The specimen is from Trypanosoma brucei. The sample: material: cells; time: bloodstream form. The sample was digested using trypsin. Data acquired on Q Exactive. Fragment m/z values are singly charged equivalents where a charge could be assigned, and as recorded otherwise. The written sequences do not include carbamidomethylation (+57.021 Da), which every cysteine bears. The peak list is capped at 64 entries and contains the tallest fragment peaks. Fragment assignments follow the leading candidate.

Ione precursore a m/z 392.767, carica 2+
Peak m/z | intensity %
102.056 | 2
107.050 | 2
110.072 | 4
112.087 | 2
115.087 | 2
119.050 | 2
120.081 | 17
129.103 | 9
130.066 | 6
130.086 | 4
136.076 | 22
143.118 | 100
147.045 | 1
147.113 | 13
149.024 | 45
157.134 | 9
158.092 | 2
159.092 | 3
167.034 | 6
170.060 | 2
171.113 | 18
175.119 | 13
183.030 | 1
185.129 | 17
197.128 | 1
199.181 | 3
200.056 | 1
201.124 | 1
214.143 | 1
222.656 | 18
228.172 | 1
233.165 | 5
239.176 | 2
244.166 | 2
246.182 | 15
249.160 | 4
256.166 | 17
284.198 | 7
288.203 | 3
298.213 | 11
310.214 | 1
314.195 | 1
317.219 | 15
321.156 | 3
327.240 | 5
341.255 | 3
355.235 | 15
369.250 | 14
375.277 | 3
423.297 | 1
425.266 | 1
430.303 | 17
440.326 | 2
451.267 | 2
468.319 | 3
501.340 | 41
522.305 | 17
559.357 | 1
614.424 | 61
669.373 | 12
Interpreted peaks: [(147.11, "y(1)"), (246.18, "y(2)"), (317.22, "y(3)"), (430.30, "y(4)"), (501.34, "y(5)"), (614.42, "y(6)"), (171.11, "b(2)"), (284.20, "b(3)"), (355.24, "b(4)"), (468.32, "b(5)"), (129.10, "y(1)-H2O"), (130.09, "y(1)-NH3"), (228.17, "y(2)-H2O"), (143.12, "a(2)"), (327.24, "a(4)"), (440.33, "a(5)"), (157.13, "internal IA-CO"), (185.13, "internal IA"), (256.17, "internal ALA"), (298.21, "internal IIA"), (369.25, "internal IALA")]
Likeliest peptide: GIIALAVK
Estimated probability: 99%
Mods: none; Chemical formula: C37H69N9O9; Bonds covered: 6 of 7; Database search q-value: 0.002; Species: Trypanosoma brucei; Stretches of unproven order: G1-I2